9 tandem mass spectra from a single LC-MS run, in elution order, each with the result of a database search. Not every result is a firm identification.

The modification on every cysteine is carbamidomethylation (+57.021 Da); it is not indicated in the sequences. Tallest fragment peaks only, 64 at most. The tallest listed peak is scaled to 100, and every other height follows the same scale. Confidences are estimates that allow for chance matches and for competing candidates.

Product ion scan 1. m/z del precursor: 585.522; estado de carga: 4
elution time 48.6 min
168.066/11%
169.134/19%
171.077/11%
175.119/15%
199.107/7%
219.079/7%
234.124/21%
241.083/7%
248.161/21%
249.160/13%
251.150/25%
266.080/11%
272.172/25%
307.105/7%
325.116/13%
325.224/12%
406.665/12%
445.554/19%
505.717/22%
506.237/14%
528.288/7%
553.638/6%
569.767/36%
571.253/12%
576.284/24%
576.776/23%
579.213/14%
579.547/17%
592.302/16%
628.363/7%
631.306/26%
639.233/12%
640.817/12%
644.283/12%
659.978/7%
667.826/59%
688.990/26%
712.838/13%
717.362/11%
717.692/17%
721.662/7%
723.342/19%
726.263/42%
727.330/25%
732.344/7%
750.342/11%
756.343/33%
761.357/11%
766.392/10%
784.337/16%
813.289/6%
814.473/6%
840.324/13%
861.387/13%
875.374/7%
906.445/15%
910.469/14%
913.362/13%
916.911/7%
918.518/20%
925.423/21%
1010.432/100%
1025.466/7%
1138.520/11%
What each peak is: y8 = 1010.432, y11 2+ = 667.826, y9 2+ = 569.767, y19 3+ = 756.343, y17 3+ = 688.990, y18 3+ = 727.330, y8 2+ = 505.717, y15 2+ = 925.423, y2 = 248.161, y11 3+ = 445.554, y12-H2O 2+ = 723.342, y6 = 784.337, y4 = 506.237, y14 2+ = 861.387, y7 = 913.362, internal PVK = 325.224, y9 = 1138.520, b8 = 875.374, b16 2+ = 916.911, y12 2+ = 732.344, y16 3+ = 659.978
Sequence: ASDSKQEEEPVKPEYDEETK picked at isotope +1 [high, 99%]
Calculated mass: 2337.0496 Da; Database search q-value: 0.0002

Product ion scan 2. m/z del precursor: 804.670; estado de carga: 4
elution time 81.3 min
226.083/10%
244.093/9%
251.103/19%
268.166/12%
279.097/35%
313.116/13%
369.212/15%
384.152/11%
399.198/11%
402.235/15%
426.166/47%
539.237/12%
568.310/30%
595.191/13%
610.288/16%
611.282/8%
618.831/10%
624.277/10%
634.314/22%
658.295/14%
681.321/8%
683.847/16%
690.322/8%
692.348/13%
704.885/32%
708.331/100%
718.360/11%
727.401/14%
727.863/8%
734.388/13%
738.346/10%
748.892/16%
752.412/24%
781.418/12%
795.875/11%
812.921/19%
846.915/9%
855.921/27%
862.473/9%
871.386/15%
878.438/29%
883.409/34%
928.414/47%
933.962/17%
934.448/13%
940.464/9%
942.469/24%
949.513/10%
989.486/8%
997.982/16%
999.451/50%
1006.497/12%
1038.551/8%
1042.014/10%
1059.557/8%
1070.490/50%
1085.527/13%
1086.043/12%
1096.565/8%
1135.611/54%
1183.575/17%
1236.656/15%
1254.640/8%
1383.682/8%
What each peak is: y11 = 1135.611, y11 2+ = 568.310, b16 2+ = 855.921, b7 = 752.412, b12 2+ = 634.314, b13 2+ = 683.847, y12 = 1236.656, internal PAVT = 369.212, y4 = 402.235, b7-H2O = 734.388, y7 = 781.418, internal PAV = 268.166, b14-H2O 2+ = 718.360, y12 2+ = 618.831, b16-H2O 2+ = 846.915, y10 = 1038.551
Sequence: KISNAHTIGCNAVSWAPAVTPGSILEHPASK picked at isotope +2 [fairly high, 90%]
Calculated mass: 3212.6401 Da; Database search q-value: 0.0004

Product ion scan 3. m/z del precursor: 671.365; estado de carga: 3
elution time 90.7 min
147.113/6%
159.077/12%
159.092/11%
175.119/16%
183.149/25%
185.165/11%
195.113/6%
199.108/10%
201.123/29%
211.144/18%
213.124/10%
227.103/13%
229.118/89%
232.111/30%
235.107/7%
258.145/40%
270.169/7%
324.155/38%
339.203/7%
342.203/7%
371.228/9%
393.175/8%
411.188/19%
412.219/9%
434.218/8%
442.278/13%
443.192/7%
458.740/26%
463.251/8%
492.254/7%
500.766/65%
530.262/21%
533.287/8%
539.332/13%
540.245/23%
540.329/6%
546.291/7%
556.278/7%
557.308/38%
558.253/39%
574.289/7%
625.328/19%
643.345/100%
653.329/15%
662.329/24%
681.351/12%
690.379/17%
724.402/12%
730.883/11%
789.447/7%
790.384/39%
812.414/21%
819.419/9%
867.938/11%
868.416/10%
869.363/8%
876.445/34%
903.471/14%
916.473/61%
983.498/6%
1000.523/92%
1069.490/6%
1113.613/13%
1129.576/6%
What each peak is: y10 = 916.473, b3 = 258.145, y10 2+ = 458.740, y8 = 690.379, b2 = 159.077, b4 = 371.228, y9 = 819.419, y5 = 463.251, y1 = 147.113, y12 = 1129.576
Sequence: SAVLPSVQVNVPEGAVASGTK picked at isotope +2 [very low, 35%]; alternatively SAVLPSVQ[+0.9840]VNVPEGAVASGTK picked at isotope +1 [very low, 25%]; alternatively SAVLPSVQVN[+0.9840]VPEGAVASGTK picked at isotope +1 [very low, 25%]
A deamidated peptide is hard to tell from a heavier isotope of the unmodified one.

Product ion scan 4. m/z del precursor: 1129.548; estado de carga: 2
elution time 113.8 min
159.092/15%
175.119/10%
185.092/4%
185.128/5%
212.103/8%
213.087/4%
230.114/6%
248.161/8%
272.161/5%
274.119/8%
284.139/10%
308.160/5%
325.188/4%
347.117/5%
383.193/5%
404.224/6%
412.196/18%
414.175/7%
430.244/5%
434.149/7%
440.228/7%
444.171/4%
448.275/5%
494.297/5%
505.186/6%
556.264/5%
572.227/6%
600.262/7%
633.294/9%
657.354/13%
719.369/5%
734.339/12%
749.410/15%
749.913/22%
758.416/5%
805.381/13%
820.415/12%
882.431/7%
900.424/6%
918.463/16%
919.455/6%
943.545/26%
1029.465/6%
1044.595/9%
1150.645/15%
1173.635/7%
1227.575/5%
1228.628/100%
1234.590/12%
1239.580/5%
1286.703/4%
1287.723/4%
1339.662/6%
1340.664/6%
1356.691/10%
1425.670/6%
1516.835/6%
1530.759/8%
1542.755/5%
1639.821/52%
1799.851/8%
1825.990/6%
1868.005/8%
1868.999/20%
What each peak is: y13 = 1228.628, y16 = 1639.821, internal PWQ = 412.196, y10 = 918.463, immonium W = 159.092, y9 = 805.381, y16 2+ = 820.415, y8 = 734.339, internal PW = 284.139, y14 = 1356.691, y1 = 175.119, y7 = 633.294, internal PN = 212.103, y17 = 1799.851, internal SW = 274.119, b4-H2O = 440.228, internal SWC = 434.149, b5-H2O = 600.262, internal ATG = 230.114, y17 2+ = 900.424, y14-NH3 13C = 1340.664, internal CPWQ = 572.227, y14-NH3 = 1339.662, b8 = 1029.465, b2 = 185.128, y15 = 1542.755, internal WC = 347.117, b3 = 272.161, internal WCP = 444.171
Sequence: AISWCPWQPNVLATGGGTADR picked at isotope +1 [high, 99%]
Calculated mass: 2256.0746 Da; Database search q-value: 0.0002

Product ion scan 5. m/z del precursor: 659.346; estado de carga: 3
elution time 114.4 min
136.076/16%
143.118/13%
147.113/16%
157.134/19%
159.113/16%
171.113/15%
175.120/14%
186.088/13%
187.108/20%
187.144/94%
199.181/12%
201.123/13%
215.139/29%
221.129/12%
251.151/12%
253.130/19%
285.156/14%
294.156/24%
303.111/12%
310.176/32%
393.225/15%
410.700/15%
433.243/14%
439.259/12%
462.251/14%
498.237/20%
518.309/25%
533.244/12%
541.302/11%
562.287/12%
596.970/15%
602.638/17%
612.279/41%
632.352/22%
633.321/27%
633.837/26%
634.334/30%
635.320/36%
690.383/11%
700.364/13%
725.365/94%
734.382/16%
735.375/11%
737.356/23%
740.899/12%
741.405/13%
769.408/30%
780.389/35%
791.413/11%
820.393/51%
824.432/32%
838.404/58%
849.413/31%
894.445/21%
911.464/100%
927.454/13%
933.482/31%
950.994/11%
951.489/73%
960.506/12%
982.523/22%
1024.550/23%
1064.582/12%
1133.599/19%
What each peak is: y8 = 911.464, internal TL-CO = 187.144, y6 = 725.365, b10 = 951.489, b9 = 838.404, b9-H2O = 820.393, y5 = 612.279, y2 = 310.176, y7 = 824.432, b10-H2O = 933.482, internal TL = 215.139, y9 = 1024.550, b8 = 737.356, y8-NH3 = 894.445, y4 = 498.237, internal SV = 187.108, b6-H2O 2+ = 253.130, b12-H2O = 1133.599, y1 = 147.113, internal SV-CO = 159.113, immonium Y = 136.076, b2 = 171.113, b9-H2O 2+ = 410.700, internal ING = 285.156, internal GGA = 186.088, internal VT = 201.123, a2 = 143.118, b11 = 1064.582, internal NGM = 303.111
Sequence: LGGASHDVTLLSVINGMYK picked at isotope +1 [high, 99%]
Calculated mass: 1974.0244 Da; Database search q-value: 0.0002

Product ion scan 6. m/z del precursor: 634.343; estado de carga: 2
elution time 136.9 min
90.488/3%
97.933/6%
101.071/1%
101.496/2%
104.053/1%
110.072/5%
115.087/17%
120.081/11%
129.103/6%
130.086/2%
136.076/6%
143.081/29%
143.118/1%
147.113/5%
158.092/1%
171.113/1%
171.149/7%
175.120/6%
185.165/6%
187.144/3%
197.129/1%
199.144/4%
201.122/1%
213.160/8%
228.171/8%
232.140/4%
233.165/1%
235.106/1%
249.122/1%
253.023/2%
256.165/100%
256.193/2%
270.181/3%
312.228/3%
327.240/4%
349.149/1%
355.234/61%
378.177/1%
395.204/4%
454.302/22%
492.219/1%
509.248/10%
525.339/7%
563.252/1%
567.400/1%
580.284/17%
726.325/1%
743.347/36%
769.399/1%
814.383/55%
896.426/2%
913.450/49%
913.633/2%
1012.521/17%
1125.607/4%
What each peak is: b2 = 256.165, b3 = 355.234, y7 = 814.383, y8 = 913.450, y6 = 743.347, b1 = 143.081, b4 = 454.302, y5 = 580.284, a1 = 115.087, y9 = 1012.521, y4 = 509.248, internal IV = 213.160, a2 = 228.171, b5 = 525.339, internal VV-CO = 171.149, internal IV-CO = 185.165, immonium Y = 136.076, y1 = 175.120, internal VV = 199.144, y10 = 1125.607, y2 = 232.140, y3 = 395.204, a3 = 327.240, internal IVV = 312.228, internal VVA = 270.181, y8-NH3 = 896.426, y4-NH3 = 492.219, y3-NH3 = 378.177, y5-NH3 = 563.252, internal AY = 235.106, internal YAN = 349.149, y6-NH3 = 726.325, internal VA = 171.113, internal VA-CO = 143.118, y1-NH3 = 158.092
Sequence: [+43.0058]-VIVVAYANYGR [fairly high, 90%]
Calculated mass: 1266.6721 Da; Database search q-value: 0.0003

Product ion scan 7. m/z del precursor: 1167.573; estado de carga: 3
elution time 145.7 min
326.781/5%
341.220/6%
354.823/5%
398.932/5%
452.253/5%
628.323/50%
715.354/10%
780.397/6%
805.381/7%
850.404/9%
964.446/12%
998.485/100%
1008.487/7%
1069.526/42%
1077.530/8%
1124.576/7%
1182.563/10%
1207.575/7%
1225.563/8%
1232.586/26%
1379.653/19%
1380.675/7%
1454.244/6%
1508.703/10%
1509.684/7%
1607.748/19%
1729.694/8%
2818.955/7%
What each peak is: y8 = 998.485, y5 = 628.323, y9 = 1069.526, y10 = 1232.586, y11 = 1379.653, y12 = 1508.703, b11 = 1182.563, y6 = 715.354, b21-NH3 2+ = 1207.575
Sequence: GPALDDELKENPNVTWIVEFYAPWSPPCVR picked at isotope +1 [fairly high, 85%]; alternatively other [very low, 15%]
Calculated mass: 3498.6918 Da; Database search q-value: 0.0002

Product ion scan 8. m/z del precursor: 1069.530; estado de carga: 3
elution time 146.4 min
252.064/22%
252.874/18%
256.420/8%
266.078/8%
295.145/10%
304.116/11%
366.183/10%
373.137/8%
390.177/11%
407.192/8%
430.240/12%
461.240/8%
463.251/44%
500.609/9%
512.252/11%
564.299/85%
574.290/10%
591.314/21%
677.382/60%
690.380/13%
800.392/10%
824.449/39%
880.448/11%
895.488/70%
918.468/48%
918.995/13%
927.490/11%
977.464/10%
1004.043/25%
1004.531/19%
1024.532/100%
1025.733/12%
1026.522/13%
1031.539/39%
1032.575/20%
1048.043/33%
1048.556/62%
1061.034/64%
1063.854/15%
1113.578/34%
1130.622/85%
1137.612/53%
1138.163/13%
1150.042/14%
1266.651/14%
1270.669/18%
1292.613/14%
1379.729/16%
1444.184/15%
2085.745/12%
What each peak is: y9 = 1024.532, b10 = 1130.622, y5 = 564.299, y8 = 895.488, y6 = 677.382, y10 = 1137.612, b8 = 918.468, y4 = 463.251, y7 = 824.449, b5 = 591.314, y12 = 1379.729, b6 = 690.380, internal STD = 304.116, internal FNQ = 390.177, b5-NH3 = 574.290, internal LEAF = 461.240, b3 = 407.192
Sequence: KYDALVNNIVSTDMDFNQLEAFLTSQTK picked at isotope +1 [high, 98%]
Calculated mass: 3204.5649 Da; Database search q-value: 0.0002

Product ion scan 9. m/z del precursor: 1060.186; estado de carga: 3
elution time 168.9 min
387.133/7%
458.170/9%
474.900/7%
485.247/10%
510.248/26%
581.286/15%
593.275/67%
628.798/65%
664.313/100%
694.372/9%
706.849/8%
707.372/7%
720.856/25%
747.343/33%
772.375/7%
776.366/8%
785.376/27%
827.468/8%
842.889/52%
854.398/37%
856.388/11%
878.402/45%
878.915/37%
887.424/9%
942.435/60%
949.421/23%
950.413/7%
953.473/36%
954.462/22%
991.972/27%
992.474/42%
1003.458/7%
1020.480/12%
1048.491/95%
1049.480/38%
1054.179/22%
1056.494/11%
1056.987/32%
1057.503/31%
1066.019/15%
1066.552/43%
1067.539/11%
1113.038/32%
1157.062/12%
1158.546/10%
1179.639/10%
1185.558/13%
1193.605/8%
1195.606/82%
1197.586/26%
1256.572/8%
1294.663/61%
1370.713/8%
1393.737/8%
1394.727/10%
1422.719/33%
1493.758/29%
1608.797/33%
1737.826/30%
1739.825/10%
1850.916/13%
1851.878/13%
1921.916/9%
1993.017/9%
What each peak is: b12 2+ = 664.313, b9 = 1048.491, y10 = 1195.606, b10 2+ = 593.275, b11 2+ = 628.798, y11 = 1294.663, b17 2+ = 942.435, b15 2+ = 842.889, b16 2+ = 878.402, y9 = 1066.552, b18 2+ 13C = 992.474, y7 = 854.398, y8 = 953.473, b6 = 747.343, y12 = 1422.719, y14 = 1608.797, b19 2+ 13C = 1056.987, b20 2+ = 1113.038, y15 = 1737.826, y13 = 1493.758, b14 2+ = 785.376, b18 2+ = 991.972, y4 = 510.248, b13 2+ = 720.856, b8 = 949.421, precursor-NH3 3+ = 1054.179, y5 = 581.286, b10 = 1185.558, y16 = 1850.916, b19 2+ = 1056.494, b4 = 485.247, y6 = 694.372, b11 = 1256.572, b14-H2O 2+ = 776.366
Sequence: NRVDFDMAVHAALEDAQVELVCLAGFMR picked at isotope +1 [high, 99%]
Calculated mass: 3176.5205 Da; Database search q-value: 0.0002

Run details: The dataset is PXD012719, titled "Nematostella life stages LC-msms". The sample material stems from Nematostella vectensis. Protein digestion was performed with trypsin. Which instrument and fragmentation? Q Exactive and HCD.